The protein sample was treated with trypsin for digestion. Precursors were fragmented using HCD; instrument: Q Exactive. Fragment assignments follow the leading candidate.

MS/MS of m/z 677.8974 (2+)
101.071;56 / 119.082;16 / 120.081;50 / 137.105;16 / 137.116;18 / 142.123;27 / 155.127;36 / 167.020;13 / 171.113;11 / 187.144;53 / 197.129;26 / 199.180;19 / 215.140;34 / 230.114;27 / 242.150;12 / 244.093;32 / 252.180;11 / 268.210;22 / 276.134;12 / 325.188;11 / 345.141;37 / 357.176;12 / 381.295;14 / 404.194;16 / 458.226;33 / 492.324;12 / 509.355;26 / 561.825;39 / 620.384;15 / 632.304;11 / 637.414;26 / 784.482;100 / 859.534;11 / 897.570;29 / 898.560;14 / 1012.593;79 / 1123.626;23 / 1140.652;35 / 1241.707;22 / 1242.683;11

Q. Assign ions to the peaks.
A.
- Imm-Q, 101.071
- Imm-F, 120.081
- y(1)-H2O+, 137.116
- y(1)+, 155.127
- a(2)+, 187.144
- b(2)-H2O+, 197.129
- b(2)+, 215.140
- int. TQ, 230.114
- int. QL, 242.150
- int. QD, 244.093
- y(2)+, 268.210
- int. FQ, 276.134
- b(3)-H2O+, 325.188
- int. TQD, 345.141
- int. QDI, 357.176
- y(3)+, 381.295
- int. FQQ, 404.194
- b(4)+, 458.226
- y(4)-NH3+, 492.324
- y(4)+, 509.355
- y(9)-H2O++, 561.825
- y(5)-NH3+, 620.384
- y(5)+, 637.414
- y(6)+, 784.482
- y(7)+, 897.570
- y(8)+, 1012.593
- y(9)-NH3+, 1123.626
- y(9)+, 1140.652
- y(10)+, 1241.707

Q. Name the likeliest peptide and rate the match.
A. ITQDIFQQLLK[+8.0142] - 99%

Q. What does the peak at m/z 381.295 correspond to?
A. The peak at m/z 381.295 comes from y(3)+, that is, the last 3 residues (LLK), charge 1+.